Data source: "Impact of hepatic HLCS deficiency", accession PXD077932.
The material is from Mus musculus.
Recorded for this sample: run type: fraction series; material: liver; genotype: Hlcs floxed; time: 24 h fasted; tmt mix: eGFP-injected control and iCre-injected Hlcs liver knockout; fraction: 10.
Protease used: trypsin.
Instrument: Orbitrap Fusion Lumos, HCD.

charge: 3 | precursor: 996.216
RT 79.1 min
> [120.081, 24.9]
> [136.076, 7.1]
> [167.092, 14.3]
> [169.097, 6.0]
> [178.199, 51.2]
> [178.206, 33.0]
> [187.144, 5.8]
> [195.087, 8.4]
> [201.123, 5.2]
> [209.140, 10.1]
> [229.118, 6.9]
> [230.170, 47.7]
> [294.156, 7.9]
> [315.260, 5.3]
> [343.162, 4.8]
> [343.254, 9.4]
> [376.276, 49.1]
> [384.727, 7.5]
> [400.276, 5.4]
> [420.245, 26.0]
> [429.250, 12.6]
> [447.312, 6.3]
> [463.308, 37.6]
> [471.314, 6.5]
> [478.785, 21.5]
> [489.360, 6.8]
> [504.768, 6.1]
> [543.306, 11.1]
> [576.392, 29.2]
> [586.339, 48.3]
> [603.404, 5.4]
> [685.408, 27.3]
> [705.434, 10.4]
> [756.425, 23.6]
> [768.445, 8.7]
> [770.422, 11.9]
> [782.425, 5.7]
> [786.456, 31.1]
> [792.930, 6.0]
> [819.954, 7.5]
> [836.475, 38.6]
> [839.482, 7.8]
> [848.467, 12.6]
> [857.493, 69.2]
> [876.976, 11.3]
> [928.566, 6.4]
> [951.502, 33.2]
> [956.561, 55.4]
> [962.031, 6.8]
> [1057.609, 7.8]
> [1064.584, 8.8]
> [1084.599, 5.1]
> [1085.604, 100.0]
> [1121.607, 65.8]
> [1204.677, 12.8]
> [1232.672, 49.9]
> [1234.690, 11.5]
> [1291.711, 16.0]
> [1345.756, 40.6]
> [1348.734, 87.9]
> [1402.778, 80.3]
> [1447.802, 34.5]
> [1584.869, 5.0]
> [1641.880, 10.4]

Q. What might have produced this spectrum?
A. [TMT6plex]-LGADVTAVEFLGHVGGIGIDMEISK[TMT6plex] - 0.99

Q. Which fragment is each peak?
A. 1085.604 -> b9 | 1348.734 -> y11 | 1402.778 -> b12 | 857.493 -> b7 | 1121.607 -> y8 | 956.561 -> b8 | 1232.672 -> b10 | 376.276 -> y1 | 586.339 -> b4 | 230.170 -> intact tag | 1345.756 -> b11 | 836.475 -> y5 | 463.308 -> y2 | 1447.802 -> y12 | 951.502 -> y6 | 786.456 -> b6 | 576.392 -> y3 | 685.408 -> b5 | 120.081 -> imm. F | 1291.711 -> y10 | 167.092 -> int. GH-CO | 1204.677 -> a10 | 848.467 -> b15++ | 770.422 -> b13++ | 1234.690 -> y9 | 876.976 -> b16++ | 705.434 -> y4 | 1641.880 -> y14 | 343.254 -> b1 | 1064.584 -> y7 | 768.445 -> b6-H2O | 195.087 -> int. GH | 294.156 -> int. GHV | 1057.609 -> a9 | 839.482 -> b7-H2O | 819.954 -> b14++ | 229.118 -> int. VE | 962.031 -> b18++ | 471.314 -> b3 | 928.566 -> a8 | 792.930 -> y13++ | 400.276 -> b2 | 315.260 -> a1 | 201.123 -> int. VT | 1584.869 -> y13 | 343.162 -> int. GADV

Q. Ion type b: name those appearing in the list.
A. b1, b2, b3, b4, b5, b6, b7, b8, b9, b10, b11, b12, b13, b14, b15, b16 and b18.